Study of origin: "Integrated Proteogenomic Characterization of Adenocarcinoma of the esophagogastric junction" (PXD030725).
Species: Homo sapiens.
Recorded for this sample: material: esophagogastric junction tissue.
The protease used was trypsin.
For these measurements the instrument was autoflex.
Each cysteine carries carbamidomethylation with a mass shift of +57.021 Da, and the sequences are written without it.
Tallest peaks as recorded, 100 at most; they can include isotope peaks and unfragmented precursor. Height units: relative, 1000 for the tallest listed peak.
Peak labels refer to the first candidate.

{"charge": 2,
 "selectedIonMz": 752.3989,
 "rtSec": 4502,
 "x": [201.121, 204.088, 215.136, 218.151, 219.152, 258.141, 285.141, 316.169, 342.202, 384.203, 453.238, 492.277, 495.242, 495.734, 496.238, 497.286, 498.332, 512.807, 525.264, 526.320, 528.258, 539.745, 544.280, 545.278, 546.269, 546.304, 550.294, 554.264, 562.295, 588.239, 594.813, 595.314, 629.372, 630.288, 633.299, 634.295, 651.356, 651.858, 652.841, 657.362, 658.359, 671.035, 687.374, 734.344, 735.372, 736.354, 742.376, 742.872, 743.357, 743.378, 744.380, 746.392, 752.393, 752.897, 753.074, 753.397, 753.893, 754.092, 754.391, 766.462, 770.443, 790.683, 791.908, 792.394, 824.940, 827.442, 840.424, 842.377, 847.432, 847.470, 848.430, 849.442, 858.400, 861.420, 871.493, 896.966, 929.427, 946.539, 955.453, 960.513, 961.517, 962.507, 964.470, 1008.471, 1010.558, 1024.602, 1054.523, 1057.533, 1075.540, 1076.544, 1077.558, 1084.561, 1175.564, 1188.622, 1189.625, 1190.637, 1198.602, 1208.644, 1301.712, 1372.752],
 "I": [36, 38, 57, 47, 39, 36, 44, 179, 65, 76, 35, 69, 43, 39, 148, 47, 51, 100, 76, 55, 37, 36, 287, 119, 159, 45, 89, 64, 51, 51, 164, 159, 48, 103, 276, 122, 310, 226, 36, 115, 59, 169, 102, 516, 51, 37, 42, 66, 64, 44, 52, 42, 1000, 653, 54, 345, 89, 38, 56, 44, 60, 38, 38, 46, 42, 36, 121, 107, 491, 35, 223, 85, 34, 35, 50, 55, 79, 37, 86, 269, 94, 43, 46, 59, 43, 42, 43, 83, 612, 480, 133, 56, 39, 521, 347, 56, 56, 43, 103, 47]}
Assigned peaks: y2 +AK at 218.151 | y4 +YD at 496.238 | y5 +H at 633.299 | y6 +T at 734.344 | y7 +L at 847.432 | y8 +I at 960.513 | y9 +D at 1075.540 | y10 +I at 1188.622 | y10^2+ at 594.813 | y11 +I at 1301.712 | y11^2+ at 651.356 | y12 +A at 1372.752 | b3 +MAI at 316.169 | b5 +ID at 544.280 | b6 +I at 657.362 | b7 +L at 770.443 | b8 +T at 871.493 | y2-17 at 201.121 | y9-18 at 1057.533 | a6 at 629.372 | prec^2+ at 752.393 | int(IID) at 342.202 | y10^2+ 13C at 595.314 | y11^2+ 13C at 651.858 | prec^2+ 13C at 752.897 | prec^2+ 13C2 at 753.397 | prec^2+ 13C3 at 753.893 | y7 13C at 848.430 | y8 13C at 961.517 | y9 13C at 1076.544 | y10 13C at 1189.625 | y10 13C2 at 1190.637
Putative peptide: MAIIDILTHYDAK
Confidence in the match: 0.99
Close rivals: none found
Modified residues: none | Formula: C68H110N16O20S | Monoisotopic mass: 1502.7803 Da | Error: +2.0 ppm | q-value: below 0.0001 | Protein's organism: Homo sapiens | Observed mass: 1502.783 Da | Cleavage: one end was not made by the enzyme